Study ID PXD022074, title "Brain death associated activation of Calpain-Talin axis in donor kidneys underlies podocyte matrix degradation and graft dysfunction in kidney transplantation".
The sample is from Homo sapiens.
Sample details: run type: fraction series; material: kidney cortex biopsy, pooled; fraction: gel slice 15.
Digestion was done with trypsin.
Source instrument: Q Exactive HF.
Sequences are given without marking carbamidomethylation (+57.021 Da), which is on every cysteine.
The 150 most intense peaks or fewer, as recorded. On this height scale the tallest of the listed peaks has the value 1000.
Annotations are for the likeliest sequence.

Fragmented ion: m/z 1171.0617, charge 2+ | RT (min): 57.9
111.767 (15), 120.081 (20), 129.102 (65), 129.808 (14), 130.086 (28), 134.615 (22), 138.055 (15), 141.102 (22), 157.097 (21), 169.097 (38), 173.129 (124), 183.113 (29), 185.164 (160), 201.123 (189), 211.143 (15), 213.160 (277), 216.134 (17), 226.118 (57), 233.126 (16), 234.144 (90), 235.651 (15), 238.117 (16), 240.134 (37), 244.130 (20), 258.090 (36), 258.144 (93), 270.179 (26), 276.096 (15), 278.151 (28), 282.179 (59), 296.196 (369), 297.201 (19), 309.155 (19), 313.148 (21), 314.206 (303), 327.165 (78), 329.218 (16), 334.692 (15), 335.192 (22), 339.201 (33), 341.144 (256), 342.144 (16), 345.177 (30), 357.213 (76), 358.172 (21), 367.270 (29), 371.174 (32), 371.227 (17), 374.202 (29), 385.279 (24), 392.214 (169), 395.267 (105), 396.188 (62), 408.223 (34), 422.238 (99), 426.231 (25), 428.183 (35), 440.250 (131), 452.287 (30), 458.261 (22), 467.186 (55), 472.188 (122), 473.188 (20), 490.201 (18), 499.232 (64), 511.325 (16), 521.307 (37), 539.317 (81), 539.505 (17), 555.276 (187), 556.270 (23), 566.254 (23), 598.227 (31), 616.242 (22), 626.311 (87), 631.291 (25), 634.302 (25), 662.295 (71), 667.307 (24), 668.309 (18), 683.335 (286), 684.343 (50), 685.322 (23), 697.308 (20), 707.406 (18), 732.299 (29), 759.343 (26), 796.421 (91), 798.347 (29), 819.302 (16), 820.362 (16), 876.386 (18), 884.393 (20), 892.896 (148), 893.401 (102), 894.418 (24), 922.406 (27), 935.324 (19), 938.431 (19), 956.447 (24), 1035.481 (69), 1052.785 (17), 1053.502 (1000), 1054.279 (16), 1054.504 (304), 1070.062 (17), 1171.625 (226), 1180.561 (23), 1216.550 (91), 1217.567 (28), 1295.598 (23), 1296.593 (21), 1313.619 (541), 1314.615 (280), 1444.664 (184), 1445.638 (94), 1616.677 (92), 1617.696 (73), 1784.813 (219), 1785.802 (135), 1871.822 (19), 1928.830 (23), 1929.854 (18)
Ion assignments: 234.144: y2 +SK, 335.192: y3 +T, 392.214: y4 +G, 555.276: y5 +Y, 626.311: y6 +A, 683.335: y7 +G, 796.421: y8 +L, 956.447: y9 +C, 1053.502: y10 +P, 1216.550: y11 +Y, 1313.619: y12 +P, 1444.664: y13 +M, 1784.813: y17, 892.896: y17(2+), 1871.822: y18 +S, 1928.830: y19 +G, 213.160: b2 +IV, 314.206: b3 +T, 129.102: y1-H2O, 130.086: y1-NH3, 216.134: y2-H2O, 374.202: y4-H2O, 938.431: y9-H2O, 1035.481: y10-H2O, 1295.598: y12-H2O, 884.393: y17-NH3(2+), 296.196: b3-H2O, 395.267: b4-H2O, 452.287: b5-H2O, 539.317: b6-H2O, 707.406: b8-H2O, 185.164: a2, 141.102: internal PA-CO, 157.097: internal VG, 169.097: internal PA, 173.129: internal VT-CO, 183.113: internal VT-H2O, 201.123: internal VT, 226.118: internal PAG, 240.134: internal TVG-H2O, 244.130: internal VGS, 258.090: internal PC, 258.144: internal TVG, 313.148: internal GSPA, 341.144: internal PAGD, 345.177: internal TVGS, 357.213: internal VTVG, 371.174: internal PCL, 472.188: internal PAGDM, 499.232: internal PCLGA, 631.291: internal PYPCL, 662.295: internal PCLGAY, 297.201: b3-H2O M+1, 342.144: internal PAGD M+1, 473.188: internal PAGDM M+1, 684.343: y7 M+1, 893.401: y17(2+) M+1, 1054.504: y10 M+1, 1296.593: y12-H2O M+1, 1314.615: y12 M+1, 1785.802: y17 M+1
Suggested sequence: IVTVGSPAGDMPYPCLGAYGTSK
Estimated confidence: almost certain, 99%
Close rivals: -
Mods: only the fixed ones | Precursor mass error: -1.8 ppm | Explained intensity: 77% | Protein: 11-beta-hydroxysteroid dehydrogenase type 2 (HSD11B2, P80365) | Location: 214-236 | Protein's organism: Homo sapiens | Neutral mass: 2340.109 Da | Order not shown by the fragments: I1-V2, P7-D10, S22-K23